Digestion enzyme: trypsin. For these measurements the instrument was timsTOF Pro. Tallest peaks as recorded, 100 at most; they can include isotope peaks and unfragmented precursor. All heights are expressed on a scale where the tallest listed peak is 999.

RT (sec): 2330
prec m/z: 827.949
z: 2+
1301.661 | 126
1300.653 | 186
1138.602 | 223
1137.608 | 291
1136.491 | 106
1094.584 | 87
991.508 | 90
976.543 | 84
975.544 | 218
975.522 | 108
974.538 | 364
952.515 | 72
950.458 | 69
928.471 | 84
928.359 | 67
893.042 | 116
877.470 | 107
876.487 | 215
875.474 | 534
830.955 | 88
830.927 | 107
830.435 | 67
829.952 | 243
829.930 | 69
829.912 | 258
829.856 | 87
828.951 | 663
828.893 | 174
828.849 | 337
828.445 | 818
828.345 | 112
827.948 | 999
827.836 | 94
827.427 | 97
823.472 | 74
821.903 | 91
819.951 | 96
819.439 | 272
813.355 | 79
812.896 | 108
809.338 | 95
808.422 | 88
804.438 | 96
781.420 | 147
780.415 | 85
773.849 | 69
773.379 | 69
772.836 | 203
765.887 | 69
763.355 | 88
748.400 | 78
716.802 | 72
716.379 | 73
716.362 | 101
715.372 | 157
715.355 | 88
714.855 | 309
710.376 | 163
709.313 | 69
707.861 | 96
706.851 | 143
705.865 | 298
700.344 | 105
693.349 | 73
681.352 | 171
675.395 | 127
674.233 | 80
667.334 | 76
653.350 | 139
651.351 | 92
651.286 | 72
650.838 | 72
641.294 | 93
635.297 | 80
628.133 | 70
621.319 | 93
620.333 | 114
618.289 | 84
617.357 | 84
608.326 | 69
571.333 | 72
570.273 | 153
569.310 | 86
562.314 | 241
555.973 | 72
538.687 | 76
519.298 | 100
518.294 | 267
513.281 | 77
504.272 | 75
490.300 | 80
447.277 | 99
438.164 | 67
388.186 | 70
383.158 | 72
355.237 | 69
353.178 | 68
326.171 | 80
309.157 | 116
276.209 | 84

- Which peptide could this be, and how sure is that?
  #1 ILQYYVAELDATKK, probability 0.99

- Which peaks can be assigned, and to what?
  355.237	b3
490.300	a4
518.294	b4
519.298	b4 13C
562.314	y5
569.310	y10 2+
650.838	y11 2+
675.395	y6
681.352	b5
705.865	y12-H2O 2+
714.855	y12 2+
715.355	y12 2+ 13C
780.415	b6
804.438	y7
819.439	precursor-NH3 2+
827.948	precursor 2+
828.445	precursor 2+ 13C
828.951	precursor 2+ 13C2
875.474	y8
974.538	y9
975.544	y9 13C
976.543	y9 13C2
1137.608	y10
1138.602	y10 13C
1300.653	y11
1301.661	y11 13C

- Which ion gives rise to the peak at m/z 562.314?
  The ion y5 accounts for m/z 562.314: the last 5 residues (DATKK), charge 1+.